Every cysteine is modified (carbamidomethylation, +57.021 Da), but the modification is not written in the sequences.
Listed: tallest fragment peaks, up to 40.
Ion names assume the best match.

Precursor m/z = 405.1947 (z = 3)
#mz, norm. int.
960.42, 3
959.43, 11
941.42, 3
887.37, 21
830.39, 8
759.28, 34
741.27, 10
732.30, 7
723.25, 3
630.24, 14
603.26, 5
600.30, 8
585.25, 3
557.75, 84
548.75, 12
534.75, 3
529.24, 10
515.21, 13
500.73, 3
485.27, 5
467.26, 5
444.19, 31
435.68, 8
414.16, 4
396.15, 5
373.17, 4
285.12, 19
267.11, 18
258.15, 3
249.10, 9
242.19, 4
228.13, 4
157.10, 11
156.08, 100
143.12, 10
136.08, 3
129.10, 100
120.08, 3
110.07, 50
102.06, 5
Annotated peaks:
m/z 156.08: y1+
m/z 285.12: y2+
m/z 414.16: y3+
m/z 515.21: y4+
m/z 630.24: y5+
m/z 759.28: y6+
m/z 887.37: y7+
m/z 444.19: y7++
m/z 500.73: y8++
m/z 529.24: y9++
m/z 557.75: y10++
m/z 157.10: b2+
m/z 267.11: y2-H2O+
m/z 396.15: y3-H2O+
m/z 741.27: y6-H2O+
m/z 435.68: y7-NH3++
m/z 548.75: y10-H2O++
m/z 129.10: a2+
m/z 228.13: int GGI
m/z 242.19: int IK
m/z 258.15: int KE
m/z 373.17: int KED
m/z 102.06: imm E
m/z 110.07: imm H
Candidates, best first: {"VGGIKEDTEEH": "almost certain, 99%"}
Elemental formula: C50H80N14O21; Error: +0.0 ppm; Share of listed intensity explained: 87%; Neutral mass: 1212.562 Da; Peptide ends: one end was not made by the enzyme

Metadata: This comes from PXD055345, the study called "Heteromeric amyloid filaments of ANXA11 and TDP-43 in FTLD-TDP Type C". Sample species: Homo sapiens. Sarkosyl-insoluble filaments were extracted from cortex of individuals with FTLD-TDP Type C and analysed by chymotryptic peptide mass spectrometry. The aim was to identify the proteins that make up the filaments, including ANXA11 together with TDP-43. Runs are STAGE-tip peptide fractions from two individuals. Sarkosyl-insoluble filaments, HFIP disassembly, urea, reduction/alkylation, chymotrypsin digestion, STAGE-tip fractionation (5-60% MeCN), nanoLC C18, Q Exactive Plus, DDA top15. Sample details: material: prefrontal cortex, sarkosyl-insoluble filament extract; clinical group: FTLD-TDP type C; extract: sarkosyl-insoluble, chymotrypsin digest; fraction: 5. Digestion of the proteins employed chymotrypsin. Acquisition details: instrument Q Exactive Plus, fragmentation HCD.